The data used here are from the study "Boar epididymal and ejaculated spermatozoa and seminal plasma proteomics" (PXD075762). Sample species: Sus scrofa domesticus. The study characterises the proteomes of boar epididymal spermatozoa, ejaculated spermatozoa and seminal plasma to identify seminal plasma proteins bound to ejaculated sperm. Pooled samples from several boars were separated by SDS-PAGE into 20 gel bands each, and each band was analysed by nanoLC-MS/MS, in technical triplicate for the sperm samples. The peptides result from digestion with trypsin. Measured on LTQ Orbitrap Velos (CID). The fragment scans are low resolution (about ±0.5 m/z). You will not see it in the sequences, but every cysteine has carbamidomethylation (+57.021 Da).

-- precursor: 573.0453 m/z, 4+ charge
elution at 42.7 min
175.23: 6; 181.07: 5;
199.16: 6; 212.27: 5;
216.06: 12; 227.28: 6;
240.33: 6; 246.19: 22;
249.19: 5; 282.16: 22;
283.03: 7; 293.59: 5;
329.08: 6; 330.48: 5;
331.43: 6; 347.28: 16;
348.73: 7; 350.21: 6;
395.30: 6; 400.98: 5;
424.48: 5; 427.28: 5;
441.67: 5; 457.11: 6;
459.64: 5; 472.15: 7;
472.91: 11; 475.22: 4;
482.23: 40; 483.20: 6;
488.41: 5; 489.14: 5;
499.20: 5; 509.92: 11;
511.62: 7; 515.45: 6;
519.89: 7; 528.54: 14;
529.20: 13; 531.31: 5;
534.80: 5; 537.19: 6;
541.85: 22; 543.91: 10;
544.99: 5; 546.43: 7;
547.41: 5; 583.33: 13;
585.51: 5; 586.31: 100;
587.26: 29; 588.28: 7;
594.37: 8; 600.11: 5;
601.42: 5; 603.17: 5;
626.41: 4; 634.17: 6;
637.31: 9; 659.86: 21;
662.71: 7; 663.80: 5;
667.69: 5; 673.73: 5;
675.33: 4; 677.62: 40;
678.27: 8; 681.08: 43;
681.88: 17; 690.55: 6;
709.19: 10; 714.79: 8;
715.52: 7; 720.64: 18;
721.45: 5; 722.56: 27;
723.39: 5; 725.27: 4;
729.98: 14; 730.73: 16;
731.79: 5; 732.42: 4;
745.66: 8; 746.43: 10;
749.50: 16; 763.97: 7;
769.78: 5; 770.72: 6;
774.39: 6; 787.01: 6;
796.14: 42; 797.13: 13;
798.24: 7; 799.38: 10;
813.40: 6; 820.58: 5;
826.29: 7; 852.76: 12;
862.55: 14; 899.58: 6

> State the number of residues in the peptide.
Length: 20 residues.

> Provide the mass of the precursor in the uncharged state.
2288.152 Da; that is (m/z − 1.00728) times 4.

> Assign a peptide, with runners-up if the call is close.
TM[+15.9949]M[+15.9949]SGRPGRVPLQFLPNEAR
P(correct): 99%

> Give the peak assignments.
* 175.23 = y1
* 246.19 = y2
* 249.19 = b2
* 482.23 = b13+++
* 586.31 = y5
* 587.26 = y5 M+1
* 678.27 = b6-H2O
* 681.08 = y18+++
* 720.64 = y12++
* 722.56 = b13++
* 796.14 = b14++
* 852.76 = b15++

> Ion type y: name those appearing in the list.
y1, y2, y5, y12 and y18.